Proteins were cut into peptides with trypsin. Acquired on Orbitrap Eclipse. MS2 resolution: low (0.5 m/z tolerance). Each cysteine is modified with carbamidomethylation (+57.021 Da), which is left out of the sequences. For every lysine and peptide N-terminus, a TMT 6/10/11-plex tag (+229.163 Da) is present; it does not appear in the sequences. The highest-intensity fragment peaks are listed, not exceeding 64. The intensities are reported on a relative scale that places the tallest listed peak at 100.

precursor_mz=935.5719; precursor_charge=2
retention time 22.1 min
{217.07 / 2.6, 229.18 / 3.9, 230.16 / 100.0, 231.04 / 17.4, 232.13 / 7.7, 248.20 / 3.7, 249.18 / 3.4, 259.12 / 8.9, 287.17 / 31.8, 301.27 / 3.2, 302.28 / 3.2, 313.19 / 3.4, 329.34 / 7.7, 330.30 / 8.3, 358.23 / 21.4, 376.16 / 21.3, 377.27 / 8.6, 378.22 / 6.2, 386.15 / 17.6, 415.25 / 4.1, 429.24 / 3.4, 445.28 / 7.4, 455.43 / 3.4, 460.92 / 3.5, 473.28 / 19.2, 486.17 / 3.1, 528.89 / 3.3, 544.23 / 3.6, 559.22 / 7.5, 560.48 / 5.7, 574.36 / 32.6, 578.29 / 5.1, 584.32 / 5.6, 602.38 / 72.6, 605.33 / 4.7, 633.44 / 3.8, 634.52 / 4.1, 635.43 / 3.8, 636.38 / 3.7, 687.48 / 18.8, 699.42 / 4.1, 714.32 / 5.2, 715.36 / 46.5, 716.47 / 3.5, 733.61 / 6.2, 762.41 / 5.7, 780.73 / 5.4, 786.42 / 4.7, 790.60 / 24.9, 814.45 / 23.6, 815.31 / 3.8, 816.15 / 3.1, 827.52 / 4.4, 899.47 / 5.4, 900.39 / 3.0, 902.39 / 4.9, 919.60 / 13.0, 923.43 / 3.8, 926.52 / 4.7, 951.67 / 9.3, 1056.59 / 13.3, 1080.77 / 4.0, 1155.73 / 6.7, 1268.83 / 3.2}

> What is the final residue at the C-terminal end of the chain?
Lysine, i.e. K.

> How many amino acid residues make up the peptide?
Number of residues: 11.

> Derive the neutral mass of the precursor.
(m/z − 1.00728) × 2 = 1869.129 Da.

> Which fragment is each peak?
- y1 +K, 376.16
- y2 +K, 733.61
- y3 +G, 790.60
- y4 +E, 919.60
- y5 +H, 1056.59
- y5^2+, 528.89
- y6 +V, 1155.73
- y7 +I, 1268.83
- y8^2+ +E, 699.42
- b1 +G, 287.17
- b2 +V, 386.15
- b3 +S, 473.28
- b4 +E, 602.38
- b5 +I, 715.36
- b6 +V, 814.45
- b7 +H, 951.67
- b4-18, 584.32
- a1, 259.12
- a3, 445.28
- a4, 574.36
- a5, 687.48
- a2 or y1-18, 358.23
- precursor-18^2+, 926.52
- b6 isotope, 815.31

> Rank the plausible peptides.
GVSEIVHEGKK 0.99